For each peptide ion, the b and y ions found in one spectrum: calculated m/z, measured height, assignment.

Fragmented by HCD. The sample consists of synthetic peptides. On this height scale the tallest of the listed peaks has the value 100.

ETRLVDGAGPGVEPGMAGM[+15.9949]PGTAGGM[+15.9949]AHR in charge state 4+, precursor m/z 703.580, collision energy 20
175.119	1	y1
322.650	1	y6(2+)
387.199	1	b3
421.722	1	b8(2+)
450.233	2	b9(2+)
478.541	1	y15(3+)
485.730	4	y10(2+)
498.759	1	b10(2+)
500.283	1	b4
510.892	30	y16(3+)
527.270	10	b11(2+)
553.906	2	y17(3+)
576.804	13	b12(2+)
587.758	4	y12(2+)
599.351	3	b5
623.277	4	y13(2+)
638.287	16	y20(3+)
641.325	25	b13(2+)
644.293	2	y6
657.294	8	y21(3+)
688.797	2	y14(2+)
714.378	3	b6
715.330	1	y7
717.308	5	y15(2+)
765.834	100	y16(2+)
771.400	1	b7
783.883	1	b16(2+)
816.378	1	y8
819.401	1	b17(2+)
830.355	16	y17(2+)
842.437	12	b8
879.890	2	y18(2+)
899.458	17	b9
908.400	4	y19(2+)
956.927	3	y20(2+)
970.452	4	y10
985.438	1	y21(2+)
1053.532	5	b11
1152.601	4	b12
1281.643	10	b13

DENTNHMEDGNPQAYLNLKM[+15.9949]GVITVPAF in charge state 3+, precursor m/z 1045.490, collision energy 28
166.086	3	y1
237.123	11	y2
334.176	100	y3
433.245	5	y4
534.292	1	y5
629.225	1	b11(2+)
677.752	2	b12(2+)
711.269	5	b6
741.781	3	b13(2+)
746.445	3	y7
777.300	11	b14(2+)
842.310	5	b7
858.831	2	b15(2+)
971.352	6	b8
1028.937	4	b18(2+)
1078.597	1	y10
1086.379	8	b9
1143.401	2	b10
1195.013	3	b21(2+)
1244.547	5	b22(2+)
1257.444	30	b11
1301.089	1	b23(2+)
1351.613	1	b24(2+)
1401.147	2	b25(2+)
1482.555	5	b13
1553.592	6	b14
1716.655	3	b15
1829.740	3	b16
1943.782	1	b17

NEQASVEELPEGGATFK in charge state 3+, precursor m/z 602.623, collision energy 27
147.113	14	y1
244.093	13	b2
372.151	6	b3
403.706	78	y8(2+)
443.188	14	b4
530.221	7	b5
580.309	11	y6
629.289	9	b6
709.352	9	y7
758.332	17	b7
806.404	100	y8
887.374	47	b8

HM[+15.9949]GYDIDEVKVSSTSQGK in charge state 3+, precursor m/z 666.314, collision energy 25
147.113	21	y1
204.134	29	y2
285.102	52	b2
332.193	5	y3
397.206	4	y8(2+)
419.225	8	y4
424.666	5	b7(2+)
461.254	41	y9(2+)
489.187	11	b8(2+)
505.186	4	b4
510.788	60	y10(2+)
520.273	9	y5
538.721	4	b9(2+)
575.309	35	y11(2+)
607.305	23	y6
620.213	31	b5
632.823	9	y12(2+)
652.303	70	b11(2+)
689.365	45	y13(2+)
694.337	100	y7
695.819	15	b12(2+)
733.297	14	b6
793.405	95	y8
828.410	8	y15(2+)
848.324	25	b7
856.921	75	y16(2+)
897.404	10	b16(2+)
921.500	36	y9
925.915	6	b17(2+)
930.438	66	y17(2+)
977.367	52	b8
1076.435	61	b9

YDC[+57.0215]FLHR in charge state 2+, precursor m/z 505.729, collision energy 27
175.119	41	y1
279.098	38	b2
286.669	1	y4(2+)
312.178	54	y2
366.684	100	y5(2+)
424.198	60	y6(2+)
425.262	54	y3
439.128	29	b3
572.330	58	y4
586.197	5	b4
699.281	3	b5
732.361	78	y5
836.340	6	b6
847.388	60	y6